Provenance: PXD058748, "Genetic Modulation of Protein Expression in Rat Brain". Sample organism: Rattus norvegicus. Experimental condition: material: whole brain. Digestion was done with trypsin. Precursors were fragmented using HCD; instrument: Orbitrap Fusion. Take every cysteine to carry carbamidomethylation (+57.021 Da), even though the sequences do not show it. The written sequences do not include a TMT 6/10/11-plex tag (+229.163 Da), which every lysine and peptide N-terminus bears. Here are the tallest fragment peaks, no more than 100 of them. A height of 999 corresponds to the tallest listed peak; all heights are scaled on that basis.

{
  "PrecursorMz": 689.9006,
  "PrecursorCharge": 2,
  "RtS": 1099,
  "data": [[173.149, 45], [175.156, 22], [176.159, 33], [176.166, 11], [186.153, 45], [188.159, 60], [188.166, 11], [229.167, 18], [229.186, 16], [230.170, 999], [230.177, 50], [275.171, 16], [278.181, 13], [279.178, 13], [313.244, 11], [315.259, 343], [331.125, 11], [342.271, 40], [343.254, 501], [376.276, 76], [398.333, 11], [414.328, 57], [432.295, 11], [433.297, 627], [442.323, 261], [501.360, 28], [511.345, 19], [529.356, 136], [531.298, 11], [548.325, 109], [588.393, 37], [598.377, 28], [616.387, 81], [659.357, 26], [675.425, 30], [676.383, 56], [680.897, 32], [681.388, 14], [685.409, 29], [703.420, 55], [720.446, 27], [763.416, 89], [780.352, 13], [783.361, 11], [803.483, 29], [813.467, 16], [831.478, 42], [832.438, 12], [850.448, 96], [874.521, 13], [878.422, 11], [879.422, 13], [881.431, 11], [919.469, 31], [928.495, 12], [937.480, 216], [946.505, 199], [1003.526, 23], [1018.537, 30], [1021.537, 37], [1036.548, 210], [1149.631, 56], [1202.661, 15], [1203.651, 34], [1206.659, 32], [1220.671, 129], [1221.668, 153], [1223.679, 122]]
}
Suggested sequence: IVSSSQDGK
Estimated probability: 0.99
Could also be: none in contention
Formula: C53[13C]8H105N13[15N]2O20
Calculated mass: 1377.7869 Da
Precursor mass error: -0.2 ppm
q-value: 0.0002
Source protein: Guanine nucleotide-binding protein subunit beta-5 (Gnb5, P62882)
Position in protein: 78-86
Observed mass: 1377.787 Da
Order not fixed by the main ion series: none
Assignments: y1 = 376.276, y2 = 433.297, y3 = 548.325, y4 = 676.383, y5 = 763.416, y6 = 850.448, y7 = 937.480, y8 = 1036.548, b1 = 343.254, b2 = 442.323, b3 = 529.356, b4 = 616.387, b5 = 703.420, b6 = 831.478, b7 = 946.505, b8 = 1003.526, y3-NH3 = 531.298, y4-NH3 = 659.357, y6-H2O = 832.438, y7-H2O = 919.469, y8-H2O = 1018.537, b3-H2O = 511.345, b4-H2O = 598.377, b5-H2O = 685.409, b6-H2O = 813.467, b7-H2O = 928.495, a1 = 315.259, a2 = 414.328, a3 = 501.360, a4 = 588.393, a5 = 675.425, a6 = 803.483, parent-H2O^2 = 680.897, parent-NH3^2 = 681.388, SQD internal = 331.125, whole tag = 230.170